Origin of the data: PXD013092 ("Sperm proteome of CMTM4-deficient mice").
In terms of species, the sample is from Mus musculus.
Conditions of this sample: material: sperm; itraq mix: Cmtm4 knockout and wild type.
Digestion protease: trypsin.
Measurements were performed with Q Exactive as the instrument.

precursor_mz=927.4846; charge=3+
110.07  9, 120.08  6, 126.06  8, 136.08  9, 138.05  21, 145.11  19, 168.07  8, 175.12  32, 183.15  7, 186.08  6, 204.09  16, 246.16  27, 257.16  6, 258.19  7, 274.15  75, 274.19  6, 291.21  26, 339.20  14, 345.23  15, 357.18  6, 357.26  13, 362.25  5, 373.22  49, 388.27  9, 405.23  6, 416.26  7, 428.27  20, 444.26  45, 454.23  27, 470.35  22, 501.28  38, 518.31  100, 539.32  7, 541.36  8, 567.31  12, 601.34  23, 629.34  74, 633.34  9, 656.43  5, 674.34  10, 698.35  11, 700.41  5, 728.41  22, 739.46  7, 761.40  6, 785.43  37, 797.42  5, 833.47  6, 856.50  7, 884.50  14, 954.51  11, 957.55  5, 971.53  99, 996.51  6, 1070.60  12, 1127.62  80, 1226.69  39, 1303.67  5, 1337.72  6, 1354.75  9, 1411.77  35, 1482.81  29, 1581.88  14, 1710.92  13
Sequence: [iTRAQ4plex]-LVLWTAEEQGGIGASQYYELHK[iTRAQ4plex] - strong, 90%
Mods: an iTRAQ 4-plex tag on the N-terminus and an iTRAQ 4-plex tag on K22; Chemical formula: C122[13C]6H194N30[15N]2O37; Precursor error: -3.8 ppm; Matched intensity: 12%; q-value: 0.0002; Source protein: Carboxypeptidase Q (Cpq, Q9WVJ3); Organism: Mus musculus; Order taken from the database: T5-E7, E8-Y17, Y18-E19
Peak identities: 110.07 (imm(H)), 136.08 (imm(Y)), 145.11 (tag ion), 258.19 (b1), 274.19 (y1-NH3), 291.21 (y1), 357.26 (b2), 428.27 (y2), 470.35 (b3), 541.36 (y3), 656.43 (b4), 739.46 (b5-H2O), 833.47 (y5), 957.55 (b7)